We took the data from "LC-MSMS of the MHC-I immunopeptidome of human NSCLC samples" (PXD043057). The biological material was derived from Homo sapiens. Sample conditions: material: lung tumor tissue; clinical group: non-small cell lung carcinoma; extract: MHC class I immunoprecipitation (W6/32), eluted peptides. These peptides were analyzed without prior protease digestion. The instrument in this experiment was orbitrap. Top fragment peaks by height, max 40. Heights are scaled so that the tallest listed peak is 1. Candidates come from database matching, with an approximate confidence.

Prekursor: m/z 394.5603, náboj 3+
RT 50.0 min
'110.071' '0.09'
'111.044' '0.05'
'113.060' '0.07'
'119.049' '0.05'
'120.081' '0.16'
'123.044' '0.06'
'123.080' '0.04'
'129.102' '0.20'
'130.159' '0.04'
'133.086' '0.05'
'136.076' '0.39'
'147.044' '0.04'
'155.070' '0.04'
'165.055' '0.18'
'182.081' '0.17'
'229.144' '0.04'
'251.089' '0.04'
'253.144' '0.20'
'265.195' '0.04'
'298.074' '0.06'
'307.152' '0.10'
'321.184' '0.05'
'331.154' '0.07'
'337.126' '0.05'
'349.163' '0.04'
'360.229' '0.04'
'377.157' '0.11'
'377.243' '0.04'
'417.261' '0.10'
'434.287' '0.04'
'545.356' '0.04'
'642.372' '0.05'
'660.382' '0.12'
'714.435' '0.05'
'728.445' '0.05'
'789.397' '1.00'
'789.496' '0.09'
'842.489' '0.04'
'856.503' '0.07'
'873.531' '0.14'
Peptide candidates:
#1 RLFKDQLVY - 99%
Modified residues: none
Precursor mass error: -1.2 ppm
Share of listed intensity explained: 24%
Bonds covered: 4 of 8
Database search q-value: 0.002
Source protein: F-box only protein 7 (FBXO7, Q9Y3I1)
Protein positions: 306-314
Organism: Homo sapiens
Precursor neutral mass: 1180.659 Da
Residues the ladder does not order: R1-F3, Q6-V8
Peak labels:
'110.071' '0.09' "n/a"
'111.044' '0.05' "n/a"
'113.060' '0.07' "n/a"
'119.049' '0.05' "n/a"
'120.081' '0.16' "immonium F"
'123.044' '0.06' "n/a"
'123.080' '0.04' "n/a"
'129.102' '0.20' "n/a"
'130.159' '0.04' "n/a"
'133.086' '0.05' "n/a"
'136.076' '0.39' "immonium Y"
'147.044' '0.04' "n/a"
'155.070' '0.04' "n/a"
'165.055' '0.18' "n/a"
'182.081' '0.17' "y1"
'229.144' '0.04' "n/a"
'251.089' '0.04' "n/a"
'253.144' '0.20' "n/a"
'265.195' '0.04' "n/a"
'298.074' '0.06' "n/a"
'307.152' '0.10' "n/a"
'321.184' '0.05' "n/a"
'331.154' '0.07' "n/a"
'337.126' '0.05' "n/a"
'349.163' '0.04' "n/a"
'360.229' '0.04' "n/a"
'377.157' '0.11' "n/a"
'377.243' '0.04' "n/a"
'417.261' '0.10' "b3"
'434.287' '0.04' "n/a"
'545.356' '0.04' "b4"
'642.372' '0.05' "b5-H2O"
'660.382' '0.12' "b5"
'714.435' '0.05' "n/a"
'728.445' '0.05' "n/a"
'789.397' '1.00' "n/a"
'789.496' '0.09' "n/a"
'842.489' '0.04' "n/a"
'856.503' '0.07' "n/a"
'873.531' '0.14' "n/a"